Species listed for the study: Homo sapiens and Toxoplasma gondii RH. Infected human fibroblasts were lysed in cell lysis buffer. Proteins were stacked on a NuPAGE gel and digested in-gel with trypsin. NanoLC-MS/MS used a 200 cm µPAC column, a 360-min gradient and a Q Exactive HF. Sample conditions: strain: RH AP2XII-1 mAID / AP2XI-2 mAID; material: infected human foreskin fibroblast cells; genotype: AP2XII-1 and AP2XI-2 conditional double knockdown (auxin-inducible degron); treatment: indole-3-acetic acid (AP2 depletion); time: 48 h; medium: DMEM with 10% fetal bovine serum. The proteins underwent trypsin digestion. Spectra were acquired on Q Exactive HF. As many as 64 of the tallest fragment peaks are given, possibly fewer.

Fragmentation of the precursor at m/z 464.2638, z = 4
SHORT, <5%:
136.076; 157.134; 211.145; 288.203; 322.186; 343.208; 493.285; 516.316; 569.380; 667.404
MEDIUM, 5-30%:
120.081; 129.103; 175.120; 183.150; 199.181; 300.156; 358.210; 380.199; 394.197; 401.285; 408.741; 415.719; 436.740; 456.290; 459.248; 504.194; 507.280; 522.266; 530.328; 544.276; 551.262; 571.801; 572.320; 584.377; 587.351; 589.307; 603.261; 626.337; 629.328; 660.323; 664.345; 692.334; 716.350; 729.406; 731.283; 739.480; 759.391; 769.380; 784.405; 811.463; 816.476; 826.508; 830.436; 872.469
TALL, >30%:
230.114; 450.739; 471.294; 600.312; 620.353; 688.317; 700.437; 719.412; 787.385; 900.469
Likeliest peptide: ALNDHHVLLEGALLKPN - 0.99
Elemental formula: C83H136N24O24
Monoisotopic mass: 1853.0159 Da
Precursor mass error: +5.5 ppm
Bond coverage: 11 of 16
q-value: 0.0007
Measured neutral mass: 1853.026 Da
Order not fixed by the main ion series: A1-H5, P16-N17
Peak identities: 787.385 b7; 900.469 b8; 688.317 b6; 450.739 b8²⁺; 230.114 y2; 471.294 y4; 600.312 b11²⁺; 394.197 b7²⁺; 358.210 y3; 660.323 a6; 507.280 b9²⁺; 584.377 y5; 571.801 b10²⁺; 872.469 a8; 300.156 internal-LEG; 769.380 b7-H2O; 759.391 a7; 551.262 b5; 504.194 internal-NDHH; 157.134 a2